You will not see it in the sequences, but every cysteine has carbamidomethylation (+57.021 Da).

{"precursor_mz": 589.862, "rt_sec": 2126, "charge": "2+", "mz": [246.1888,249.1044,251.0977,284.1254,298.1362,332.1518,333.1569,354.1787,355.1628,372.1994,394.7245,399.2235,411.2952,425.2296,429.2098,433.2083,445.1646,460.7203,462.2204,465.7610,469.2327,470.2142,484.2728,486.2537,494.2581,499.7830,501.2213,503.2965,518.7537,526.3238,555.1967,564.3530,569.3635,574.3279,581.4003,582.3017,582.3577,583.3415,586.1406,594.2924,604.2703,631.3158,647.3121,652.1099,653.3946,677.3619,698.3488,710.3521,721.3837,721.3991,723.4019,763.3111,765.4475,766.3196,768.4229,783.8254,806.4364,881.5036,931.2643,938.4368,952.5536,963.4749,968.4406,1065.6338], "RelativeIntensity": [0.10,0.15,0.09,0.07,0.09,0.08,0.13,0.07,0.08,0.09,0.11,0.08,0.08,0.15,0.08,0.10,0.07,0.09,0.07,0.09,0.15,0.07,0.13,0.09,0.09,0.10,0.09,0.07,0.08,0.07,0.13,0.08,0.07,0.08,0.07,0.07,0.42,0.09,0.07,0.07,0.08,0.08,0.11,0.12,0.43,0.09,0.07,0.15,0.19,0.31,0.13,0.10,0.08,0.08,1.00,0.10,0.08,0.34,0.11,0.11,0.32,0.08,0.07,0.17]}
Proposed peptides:
1. LLAIDAPAPAVK | 99%
Elemental formula: C55H95N13O15; Cleavages seen: 7 of 11; Species: Caulobacter vibrioides
Fragment matches:
y8: 768.4229
y7: 653.3946
y6: 582.3577
y9: 881.5036
y10: 952.5536
y11: 1065.6338
b8: 765.4475
b4: 411.2952
internal DAPA: 355.1628
internal DAP: 284.1254
b5: 526.3238

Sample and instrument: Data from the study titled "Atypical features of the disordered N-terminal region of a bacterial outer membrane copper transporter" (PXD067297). The analysed material came from Caulobacter vibrioides NA1000. Protease for the digest: trypsin. Mass spectrometer used: timsTOF Pro.